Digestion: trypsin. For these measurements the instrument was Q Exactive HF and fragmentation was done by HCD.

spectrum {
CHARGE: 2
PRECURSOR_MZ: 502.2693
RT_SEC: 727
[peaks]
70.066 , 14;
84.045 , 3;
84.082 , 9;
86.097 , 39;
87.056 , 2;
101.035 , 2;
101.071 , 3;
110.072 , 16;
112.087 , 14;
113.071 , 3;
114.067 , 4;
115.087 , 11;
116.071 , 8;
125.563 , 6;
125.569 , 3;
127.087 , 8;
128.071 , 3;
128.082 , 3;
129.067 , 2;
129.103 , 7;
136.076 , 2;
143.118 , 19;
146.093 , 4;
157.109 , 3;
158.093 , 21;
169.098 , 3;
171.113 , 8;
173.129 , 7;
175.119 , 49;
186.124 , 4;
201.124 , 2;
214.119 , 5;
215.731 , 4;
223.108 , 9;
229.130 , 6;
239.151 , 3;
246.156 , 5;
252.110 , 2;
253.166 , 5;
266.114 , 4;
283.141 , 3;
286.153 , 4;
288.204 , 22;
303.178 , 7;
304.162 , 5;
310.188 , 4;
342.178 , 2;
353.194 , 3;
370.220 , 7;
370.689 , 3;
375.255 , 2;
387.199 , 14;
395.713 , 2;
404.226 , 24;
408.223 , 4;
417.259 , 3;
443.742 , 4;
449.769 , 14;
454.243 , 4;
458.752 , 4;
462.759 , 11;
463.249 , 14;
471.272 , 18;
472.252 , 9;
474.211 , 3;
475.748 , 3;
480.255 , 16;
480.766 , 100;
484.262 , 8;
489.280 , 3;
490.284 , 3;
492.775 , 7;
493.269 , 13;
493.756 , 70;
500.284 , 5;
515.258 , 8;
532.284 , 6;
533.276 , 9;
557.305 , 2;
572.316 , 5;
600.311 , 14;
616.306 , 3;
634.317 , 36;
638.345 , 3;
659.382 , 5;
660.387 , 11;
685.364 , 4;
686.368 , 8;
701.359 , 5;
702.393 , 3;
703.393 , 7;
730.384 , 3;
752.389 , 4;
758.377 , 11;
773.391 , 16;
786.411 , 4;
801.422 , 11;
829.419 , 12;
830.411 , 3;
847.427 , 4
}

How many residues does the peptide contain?
Peptide length = 10 residues.

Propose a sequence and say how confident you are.
SLGRGETGAR
Confidence: 99%
Also possible: nothing close

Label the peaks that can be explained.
[(175.119, "y1"), (246.156, "y2"), (303.178, "y3"), (404.226, "y4"), (458.752, "y9++"), (201.124, "b2"), (471.272, "b5"), (600.311, "b6"), (701.359, "b7"), (758.377, "b8"), (829.419, "b9"), (157.109, "y1-H2O"), (158.093, "y1-NH3"), (229.130, "y2-NH3"), (286.153, "y3-NH3"), (387.199, "y4-NH3"), (515.258, "y5-H2O"), (454.243, "b5-NH3"), (342.178, "b7-H2O++"), (370.689, "b8-H2O++"), (173.129, "a2"), (572.316, "a6"), (730.384, "a8"), (801.422, "a9"), (493.269, "precursor-H2O++"), (493.756, "precursor-NH3++"), (84.045, "immonium E-H2O"), (86.097, "immonium L/I"), (112.087, "immonium R-NH3")]

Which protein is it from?
Penicillin-binding protein 1A (mrcA, A0A0S4KT04), residues 711 to 720.

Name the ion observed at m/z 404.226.
m/z 404.226, ion y4, the last 4 residues (TGAR), charge 1+.

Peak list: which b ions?
b2, b5, b6, b7, b8 and b9.

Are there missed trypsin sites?
1, located after R4.